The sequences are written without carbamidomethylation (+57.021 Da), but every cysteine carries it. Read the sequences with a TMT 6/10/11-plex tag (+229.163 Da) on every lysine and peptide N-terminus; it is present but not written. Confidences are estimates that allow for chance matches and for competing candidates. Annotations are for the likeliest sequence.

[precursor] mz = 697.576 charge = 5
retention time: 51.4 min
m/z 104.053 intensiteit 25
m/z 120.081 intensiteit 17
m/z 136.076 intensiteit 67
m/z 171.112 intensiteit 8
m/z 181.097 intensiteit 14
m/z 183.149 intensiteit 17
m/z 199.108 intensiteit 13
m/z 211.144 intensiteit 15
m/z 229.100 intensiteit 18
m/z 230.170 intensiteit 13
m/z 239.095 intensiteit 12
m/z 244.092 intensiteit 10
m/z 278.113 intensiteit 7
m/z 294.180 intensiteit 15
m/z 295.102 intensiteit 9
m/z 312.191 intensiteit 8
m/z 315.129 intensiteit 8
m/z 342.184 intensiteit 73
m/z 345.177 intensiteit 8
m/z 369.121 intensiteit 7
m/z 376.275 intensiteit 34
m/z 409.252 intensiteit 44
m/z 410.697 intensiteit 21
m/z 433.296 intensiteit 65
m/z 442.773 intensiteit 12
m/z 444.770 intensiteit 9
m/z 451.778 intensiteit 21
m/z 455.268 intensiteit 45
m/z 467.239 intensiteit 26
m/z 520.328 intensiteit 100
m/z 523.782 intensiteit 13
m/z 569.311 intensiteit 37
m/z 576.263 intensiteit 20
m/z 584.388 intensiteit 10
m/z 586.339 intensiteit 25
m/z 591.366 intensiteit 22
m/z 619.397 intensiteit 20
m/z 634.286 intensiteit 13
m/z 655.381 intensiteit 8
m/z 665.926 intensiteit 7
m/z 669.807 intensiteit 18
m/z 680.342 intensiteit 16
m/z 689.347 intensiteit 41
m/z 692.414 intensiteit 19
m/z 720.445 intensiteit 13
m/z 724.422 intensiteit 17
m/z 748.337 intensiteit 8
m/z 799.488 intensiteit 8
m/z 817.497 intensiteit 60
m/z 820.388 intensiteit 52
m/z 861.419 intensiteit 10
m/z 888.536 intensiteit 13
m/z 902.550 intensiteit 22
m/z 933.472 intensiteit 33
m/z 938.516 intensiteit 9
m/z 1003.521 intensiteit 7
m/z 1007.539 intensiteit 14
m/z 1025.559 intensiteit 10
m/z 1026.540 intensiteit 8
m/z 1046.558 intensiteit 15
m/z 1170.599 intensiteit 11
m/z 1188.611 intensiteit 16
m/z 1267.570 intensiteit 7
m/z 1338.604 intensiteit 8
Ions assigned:
  520.328 y3
  136.076 Imm-Y
  433.296 y2
  817.497 y6
  820.388 b5
  409.252 y6++
  689.347 b4
  376.275 y1
  933.472 b6
  104.053 Imm-M
  576.263 b3
  619.397 y4
  1046.558 b7
  181.097 internal PT-H2O
  230.170 tag ion
  199.108 internal PT
  888.536 y7
  720.445 y5
  244.092 internal DQ
  444.770 y7++
  315.129 internal NEA
  799.488 y6-H2O
  171.112 internal PT-CO
  345.177 internal TVSG
  278.113 internal YN
  1003.521 b16++
Best hit: ADCIMILVPDQHQAAIYNEAIAPTVSGK
Conf.: 0.90
Molecular formula: C148[13C]8H253N37[15N]2O46S2 | Monoisotopic mass: 3482.8307 Da | Cleavages seen: 13 of 27 | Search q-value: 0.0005 | Protein match: Ketol-acid reductoisomerase (NADP(+)) (ilvC, A0A6P1ZGI2) | Precursor neutral mass: 3482.844 Da | Order taken from the database: A1-C3, V8-I16, Y17-I21
Apparently also in the isolation window: YIAFVDSYPLTASGK (3+, m/z 697.39): y4 591.366, y5 692.414, b4 724.422, y7 902.550, b6 938.516, b8 1188.611

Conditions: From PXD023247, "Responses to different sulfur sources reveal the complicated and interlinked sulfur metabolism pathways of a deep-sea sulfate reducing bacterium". The sample analysed here came from Oceanidesulfovibrio marinus. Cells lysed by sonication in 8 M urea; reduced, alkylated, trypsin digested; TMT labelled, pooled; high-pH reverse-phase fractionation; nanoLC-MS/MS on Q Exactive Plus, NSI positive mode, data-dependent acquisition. Cleaved with trypsin. Setup: Q Exactive Plus, HCD.